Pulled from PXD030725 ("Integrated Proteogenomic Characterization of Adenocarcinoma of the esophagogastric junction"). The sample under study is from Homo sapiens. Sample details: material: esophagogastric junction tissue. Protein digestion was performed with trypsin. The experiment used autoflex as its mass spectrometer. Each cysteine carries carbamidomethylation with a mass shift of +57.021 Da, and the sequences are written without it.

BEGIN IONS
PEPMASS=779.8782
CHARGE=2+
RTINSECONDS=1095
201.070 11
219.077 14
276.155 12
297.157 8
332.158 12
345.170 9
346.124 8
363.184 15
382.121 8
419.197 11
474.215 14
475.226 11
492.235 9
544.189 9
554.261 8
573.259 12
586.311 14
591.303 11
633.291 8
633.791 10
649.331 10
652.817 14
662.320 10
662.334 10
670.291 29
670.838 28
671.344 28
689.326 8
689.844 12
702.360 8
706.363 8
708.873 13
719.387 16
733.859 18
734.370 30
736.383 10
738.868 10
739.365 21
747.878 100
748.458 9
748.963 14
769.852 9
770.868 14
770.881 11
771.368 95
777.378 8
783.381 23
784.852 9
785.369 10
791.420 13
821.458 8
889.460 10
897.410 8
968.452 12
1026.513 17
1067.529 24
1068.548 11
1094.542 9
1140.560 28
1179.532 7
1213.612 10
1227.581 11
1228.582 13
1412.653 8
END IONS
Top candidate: M[Oxidation]ALSNHLNAVESEK
Confidence: 0.99
PTMs: oxidation on M1; Intensity explained: 62%; Bonds covered: 13 of 13; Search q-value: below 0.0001; Protein: Kinesin light chain 1 (KLC1, Q07866); Residues: 90-103; Order taken from the database: none
Ions assigned:
m/z 276.155: y2
m/z 363.184: y3
m/z 492.235: y4
m/z 591.303: y5
m/z 662.334: y6
m/z 889.460: y8
m/z 1026.513: y9
m/z 1140.560: y10
m/z 1227.581: y11
m/z 670.838: y12++
m/z 706.363: y13++
m/z 219.077: b2
m/z 332.158: b3
m/z 419.197: b4
m/z 670.291: b6
m/z 783.381: b7
m/z 897.410: b8
m/z 968.452: b9
m/z 1067.529: b10
m/z 1412.653: b13
m/z 345.170: y3-H2O
m/z 474.215: y4-H2O
m/z 201.070: b2-H2O
m/z 1179.532: b11-NH3
m/z 633.291: b12-H2O++
m/z 633.791: b12-NH3++
m/z 747.878: prec-CH4SO++
m/z 770.881: prec-H2O++
m/z 771.368: prec-NH3++
m/z 346.124: internal ESE
m/z 671.344: y12++ 13C
m/z 1228.582: y11 13C